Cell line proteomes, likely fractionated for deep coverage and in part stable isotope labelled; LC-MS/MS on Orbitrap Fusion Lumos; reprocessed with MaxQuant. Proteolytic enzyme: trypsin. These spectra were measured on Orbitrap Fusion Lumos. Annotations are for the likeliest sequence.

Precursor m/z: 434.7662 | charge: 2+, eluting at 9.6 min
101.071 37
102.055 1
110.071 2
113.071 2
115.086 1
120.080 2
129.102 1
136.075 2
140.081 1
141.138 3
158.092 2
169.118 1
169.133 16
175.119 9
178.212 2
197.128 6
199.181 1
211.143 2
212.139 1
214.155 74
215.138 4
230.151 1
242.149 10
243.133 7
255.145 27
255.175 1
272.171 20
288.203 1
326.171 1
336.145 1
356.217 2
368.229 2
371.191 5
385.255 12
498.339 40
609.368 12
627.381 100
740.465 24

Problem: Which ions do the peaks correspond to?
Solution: y1 at 175.119, y2 at 288.203, y3 at 385.255, y4 at 498.339, y5 at 627.381, y6 at 740.465, b3 at 242.149, b4 at 371.191, y1-NH3 at 158.092, y3-NH3 at 368.229, y5-H2O at 609.368, a2 at 101.071, a3 at 214.155, internal LP at 211.143, internal LE-CO at 215.138, internal LE at 243.133, internal LEL at 356.217, imm. E at 102.055

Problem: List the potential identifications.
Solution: AGLELPLR
ID confidence: firm
Could also be: none

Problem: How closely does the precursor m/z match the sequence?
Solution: Taking 434.7662 as the calculated m/z, the error equals +0.1 ppm.

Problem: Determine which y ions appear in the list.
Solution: y1, y2, y3, y4, y5 and y6.

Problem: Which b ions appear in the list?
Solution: b3 and b4.